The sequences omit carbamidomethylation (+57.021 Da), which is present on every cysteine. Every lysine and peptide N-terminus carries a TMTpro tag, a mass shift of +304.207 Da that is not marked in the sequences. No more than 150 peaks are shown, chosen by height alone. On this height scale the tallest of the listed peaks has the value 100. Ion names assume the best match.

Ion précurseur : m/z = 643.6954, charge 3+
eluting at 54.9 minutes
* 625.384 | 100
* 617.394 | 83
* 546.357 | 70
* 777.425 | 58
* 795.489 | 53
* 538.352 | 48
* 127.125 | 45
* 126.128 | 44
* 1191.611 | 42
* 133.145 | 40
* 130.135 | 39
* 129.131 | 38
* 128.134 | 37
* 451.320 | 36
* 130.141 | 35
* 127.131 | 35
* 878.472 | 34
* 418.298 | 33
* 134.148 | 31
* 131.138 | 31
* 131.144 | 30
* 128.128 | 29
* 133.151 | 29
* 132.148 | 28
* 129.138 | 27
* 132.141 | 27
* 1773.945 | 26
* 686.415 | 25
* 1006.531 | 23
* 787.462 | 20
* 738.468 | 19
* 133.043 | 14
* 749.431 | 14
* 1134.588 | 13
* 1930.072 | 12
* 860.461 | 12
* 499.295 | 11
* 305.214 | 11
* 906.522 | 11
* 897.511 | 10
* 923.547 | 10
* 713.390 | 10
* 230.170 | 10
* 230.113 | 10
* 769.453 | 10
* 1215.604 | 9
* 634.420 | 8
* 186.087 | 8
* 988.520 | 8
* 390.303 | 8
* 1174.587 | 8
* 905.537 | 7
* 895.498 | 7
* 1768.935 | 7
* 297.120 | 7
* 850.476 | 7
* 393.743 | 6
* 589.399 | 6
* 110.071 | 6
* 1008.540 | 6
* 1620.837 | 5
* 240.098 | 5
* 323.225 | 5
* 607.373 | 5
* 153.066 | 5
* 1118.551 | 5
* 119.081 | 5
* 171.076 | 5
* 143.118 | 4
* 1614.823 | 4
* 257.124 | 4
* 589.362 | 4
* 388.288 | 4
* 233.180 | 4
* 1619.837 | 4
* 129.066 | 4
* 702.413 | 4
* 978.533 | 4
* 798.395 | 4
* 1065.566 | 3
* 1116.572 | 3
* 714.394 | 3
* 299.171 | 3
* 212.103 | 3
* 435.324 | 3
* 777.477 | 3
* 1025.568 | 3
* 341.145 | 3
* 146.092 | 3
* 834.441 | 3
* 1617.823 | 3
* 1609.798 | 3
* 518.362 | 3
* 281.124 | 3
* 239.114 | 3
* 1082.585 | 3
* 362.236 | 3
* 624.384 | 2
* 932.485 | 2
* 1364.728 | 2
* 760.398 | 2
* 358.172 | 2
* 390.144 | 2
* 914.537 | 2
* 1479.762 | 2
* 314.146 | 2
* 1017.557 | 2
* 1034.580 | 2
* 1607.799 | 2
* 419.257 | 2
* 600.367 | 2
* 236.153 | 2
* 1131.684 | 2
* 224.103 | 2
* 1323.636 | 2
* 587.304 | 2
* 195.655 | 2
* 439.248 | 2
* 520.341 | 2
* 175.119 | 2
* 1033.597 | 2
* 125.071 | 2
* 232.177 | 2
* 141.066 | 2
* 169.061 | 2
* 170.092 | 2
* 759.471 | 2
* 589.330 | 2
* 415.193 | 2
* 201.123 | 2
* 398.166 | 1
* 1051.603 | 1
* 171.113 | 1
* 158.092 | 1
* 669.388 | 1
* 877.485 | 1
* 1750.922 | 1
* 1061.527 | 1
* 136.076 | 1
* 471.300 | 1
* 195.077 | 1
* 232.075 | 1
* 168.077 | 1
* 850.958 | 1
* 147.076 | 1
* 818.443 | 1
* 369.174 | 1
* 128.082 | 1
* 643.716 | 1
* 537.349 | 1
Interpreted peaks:
| m/z | ion |
|---|---|
| 451.32 | y1 +K |
| 538.35 | y2 +S |
| 625.38 | y3 +S |
| 738.47 | y4 +L |
| 795.49 | y5 +G |
| 923.55 | y6 +Q |
| 1051.60 | y7 +Q |
| 418.30 | b1 +I |
| 546.36 | b2 +Q |
| 617.39 | b3 +A |
| 777.43 | b4 +C |
| 878.47 | b5 +T |
| 1006.53 | b6 +Q |
| 1134.59 | b7 +Q |
| 1191.61 | b8 +G |
| 520.34 | y2-H2O |
| 607.37 | y3-H2O |
| 777.48 | y5-H2O |
| 905.54 | y6-H2O |
| 906.52 | y6-NH3 |
| 1033.60 | y7-H2O |
| 1034.58 | y7-NH3 |
| 600.37 | b3-NH3 |
| 760.40 | b4-NH3 |
| 860.46 | b5-H2O |
| 988.52 | b6-H2O |
| 1116.57 | b7-H2O |
| 1174.59 | b8-NH3 |
| 390.30 | a1 |
| 518.36 | a2 |
| 589.40 | a3 |
| 749.43 | a4 |
| 850.48 | a5 |
| 978.53 | a6 |
| 143.12 | internal-GL-CO |
| 158.09 | internal-QG-CO |
| 171.11 | internal-GL |
| 186.09 | internal-QG |
| 201.12 | internal-LS |
| 212.10 | internal-TQ-H2O |
| 230.11 | internal-TQ |
| 232.08 | internal-AC |
| 257.12 | internal-QQ |
| 299.17 | internal-QGL |
| 314.15 | internal-QQG |
| 358.17 | internal-TQQ |
| 390.14 | internal-CTQ |
| 415.19 | internal-TQQG |
| 133.04 | imm. C(cam) |
| 305.21 | tag ion |
| 126.13 | reporter ion |
| 127.13 | reporter ion |
| 127.13 | reporter ion |
| 128.13 | reporter ion |
| 128.13 | reporter ion |
| 129.13 | reporter ion |
| 129.14 | reporter ion |
| 130.14 | reporter ion |
| 130.14 | reporter ion |
| 131.14 | reporter ion |
| 131.14 | reporter ion |
| 132.14 | reporter ion |
| 132.15 | reporter ion |
| 133.15 | reporter ion |
| 133.15 | reporter ion |
| 134.15 | reporter ion |
Possible peptides:
#1 IQACTQQGLSSK - 99%
Molecular formula: C69[13C]14H143N19[15N]4O26S | Mass error: -0.1 ppm | Intensity explained: 79% | Backbone bonds with an ion: 11 of 11 | Measured neutral mass: 1928.064 Da | Order not shown by the fragments: none

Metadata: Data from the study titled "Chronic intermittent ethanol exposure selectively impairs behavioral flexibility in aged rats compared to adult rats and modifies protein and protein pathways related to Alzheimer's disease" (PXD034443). Derived from Rattus norvegicus. The sample: material: hippocampus; time: young adult (8 weeks old at start); tmt mix: ethanol gavage and water gavage rats; fraction: 9. Enzyme used for proteolysis: trypsin. Source instrument: Q Exactive HF.